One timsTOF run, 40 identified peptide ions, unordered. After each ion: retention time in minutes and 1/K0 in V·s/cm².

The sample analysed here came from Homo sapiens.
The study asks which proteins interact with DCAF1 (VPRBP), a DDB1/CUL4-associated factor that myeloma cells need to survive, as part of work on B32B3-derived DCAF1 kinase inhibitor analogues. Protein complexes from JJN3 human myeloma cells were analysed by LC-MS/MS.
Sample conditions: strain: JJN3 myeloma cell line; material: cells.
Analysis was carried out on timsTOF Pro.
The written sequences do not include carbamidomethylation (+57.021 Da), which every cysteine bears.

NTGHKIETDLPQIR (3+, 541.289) RT 48.7 min; 1/K0 = 0.797
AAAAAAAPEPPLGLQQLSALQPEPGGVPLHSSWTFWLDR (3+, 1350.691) RT 111.6 min; 1/K0 = 1.252
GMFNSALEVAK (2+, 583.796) RT 71.9 min; 1/K0 = 0.893
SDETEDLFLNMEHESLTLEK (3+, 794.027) RT 100.3 min; 1/K0 = 0.911
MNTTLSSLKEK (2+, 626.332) RT 40.9 min; 1/K0 = 0.942
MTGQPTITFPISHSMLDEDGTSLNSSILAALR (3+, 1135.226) RT 109.3 min; 1/K0 = 1.095
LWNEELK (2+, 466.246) RT 54.9 min; 1/K0 = 0.805
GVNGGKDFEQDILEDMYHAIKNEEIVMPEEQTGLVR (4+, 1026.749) RT 110.2 min; 1/K0 = 1.078
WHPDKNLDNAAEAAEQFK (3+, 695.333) RT 70.6 min; 1/K0 = 0.841
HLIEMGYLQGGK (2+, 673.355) RT 62.7 min; 1/K0 = 0.944
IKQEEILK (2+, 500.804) RT 34.0 min; 1/K0 = 0.837
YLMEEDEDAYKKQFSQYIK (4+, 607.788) RT 86.2 min; 1/K0 = 0.873
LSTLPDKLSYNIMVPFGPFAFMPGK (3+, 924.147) RT 112.2 min; 1/K0 = 1.001
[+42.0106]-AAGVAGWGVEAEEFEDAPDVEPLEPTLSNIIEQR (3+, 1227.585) RT 116.9 min; 1/K0 = 1.215
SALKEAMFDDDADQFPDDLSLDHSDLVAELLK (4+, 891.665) RT 109.1 min; 1/K0 = 0.945
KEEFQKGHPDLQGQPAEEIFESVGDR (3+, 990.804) RT 104.2 min; 1/K0 = 1.010
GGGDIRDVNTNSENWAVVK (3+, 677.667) RT 65.6 min; 1/K0 = 0.844
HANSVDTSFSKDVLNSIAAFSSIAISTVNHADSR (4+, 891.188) RT 114.1 min; 1/K0 = 1.123
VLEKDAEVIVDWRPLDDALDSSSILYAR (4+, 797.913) RT 106.9 min; 1/K0 = 1.033
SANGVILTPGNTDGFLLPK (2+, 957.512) RT 95.4 min; 1/K0 = 1.093
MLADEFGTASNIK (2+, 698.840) RT 70.7 min; 1/K0 = 0.958
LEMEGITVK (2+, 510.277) RT 65.1 min; 1/K0 = 0.825
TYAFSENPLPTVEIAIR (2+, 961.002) RT 100.0 min; 1/K0 = 1.144
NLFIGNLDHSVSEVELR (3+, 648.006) RT 91.8 min; 1/K0 = 0.848
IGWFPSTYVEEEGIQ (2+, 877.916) RT 105.6 min; 1/K0 = 1.109
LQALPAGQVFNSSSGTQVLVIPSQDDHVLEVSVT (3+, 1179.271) RT 106.5 min; 1/K0 = 1.181
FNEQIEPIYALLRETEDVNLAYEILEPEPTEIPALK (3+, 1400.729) RT 118.6 min; 1/K0 = 1.205
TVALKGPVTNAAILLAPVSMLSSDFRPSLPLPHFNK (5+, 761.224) RT 111.4 min; 1/K0 = 1.002
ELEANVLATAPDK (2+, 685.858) RT 64.0 min; 1/K0 = 0.956
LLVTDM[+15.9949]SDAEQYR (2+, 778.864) RT 58.6 min; 1/K0 = 1.005
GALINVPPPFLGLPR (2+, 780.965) RT 103.5 min; 1/K0 = 1.035
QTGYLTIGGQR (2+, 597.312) RT 52.9 min; 1/K0 = 0.879
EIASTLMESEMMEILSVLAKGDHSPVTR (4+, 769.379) RT 115.0 min; 1/K0 = 0.947
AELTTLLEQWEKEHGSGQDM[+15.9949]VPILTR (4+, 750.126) RT 99.9 min; 1/K0 = 0.949
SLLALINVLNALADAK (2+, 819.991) RT 118.8 min; 1/K0 = 1.135
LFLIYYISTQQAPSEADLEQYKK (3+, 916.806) RT 100.2 min; 1/K0 = 0.998
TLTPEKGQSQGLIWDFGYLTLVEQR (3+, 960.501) RT 108.2 min; 1/K0 = 1.020
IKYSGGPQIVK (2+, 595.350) RT 42.3 min; 1/K0 = 0.884
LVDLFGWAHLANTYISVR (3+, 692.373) RT 110.0 min; 1/K0 = 0.933
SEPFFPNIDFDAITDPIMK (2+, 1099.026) RT 112.5 min; 1/K0 = 1.235